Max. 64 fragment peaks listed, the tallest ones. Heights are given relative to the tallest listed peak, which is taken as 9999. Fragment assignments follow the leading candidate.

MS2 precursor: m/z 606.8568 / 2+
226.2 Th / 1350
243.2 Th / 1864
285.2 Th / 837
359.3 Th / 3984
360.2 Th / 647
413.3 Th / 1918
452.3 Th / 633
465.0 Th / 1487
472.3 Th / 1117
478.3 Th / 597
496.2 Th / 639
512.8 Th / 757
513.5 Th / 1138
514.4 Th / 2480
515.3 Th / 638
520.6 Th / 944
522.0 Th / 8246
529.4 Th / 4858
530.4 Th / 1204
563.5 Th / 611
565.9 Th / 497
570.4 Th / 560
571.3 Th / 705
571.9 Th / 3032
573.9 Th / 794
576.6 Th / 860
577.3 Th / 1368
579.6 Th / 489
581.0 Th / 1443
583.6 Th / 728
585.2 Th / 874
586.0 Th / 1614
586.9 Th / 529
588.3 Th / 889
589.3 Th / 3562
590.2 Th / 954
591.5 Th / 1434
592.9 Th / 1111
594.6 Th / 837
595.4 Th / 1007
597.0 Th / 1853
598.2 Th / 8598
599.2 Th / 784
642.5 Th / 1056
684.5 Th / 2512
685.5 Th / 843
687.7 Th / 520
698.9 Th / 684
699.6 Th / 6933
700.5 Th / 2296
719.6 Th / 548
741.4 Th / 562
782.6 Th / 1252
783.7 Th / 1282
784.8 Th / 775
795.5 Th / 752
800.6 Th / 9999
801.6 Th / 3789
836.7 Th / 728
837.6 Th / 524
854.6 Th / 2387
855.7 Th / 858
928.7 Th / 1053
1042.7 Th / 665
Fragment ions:
mz,ion
359.3,y3 +PSR
472.3,y4 +L
529.4,y5 +G
642.5,y6 +I
699.6,y7 +G
800.6,y8 +T
928.7,y9 +K
465.0,y9(2+)
1042.7,y10 +N
522.0,y10(2+)
285.2,b3 +AVN
413.3,b4 +K
514.4,b5 +T
684.5,b7 +GI
854.6,b9 +GL
782.6,y8-H2O
836.7,b9-H2O
598.2,prec-H2O(2+)
360.2,y3+i
515.3,b5+i
530.4,y5+i
685.5,b7+i
700.5,y7+i
801.6,y8+i
855.7,b9+i
Best hit: AVNKTGIGLPSR
Confidence: 99%
Chemical formula: C52H93N17O16; Mass error: +0.4 ppm; Explained intensity: 64%; Source protein: Myomesin-1 (Myom1, Q62234); Organism: Mus musculus; Observed mass: 1211.699 Da; Residues whose order the peaks leave open: A1-V2, P10-R12

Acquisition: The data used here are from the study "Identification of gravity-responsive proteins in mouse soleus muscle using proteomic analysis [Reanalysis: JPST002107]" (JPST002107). Biological source: Mus musculus. Protease: trypsin. Data were collected with CID fragmentation on LTQ Orbitrap Elite. Fragment tolerance: 0.5 m/z.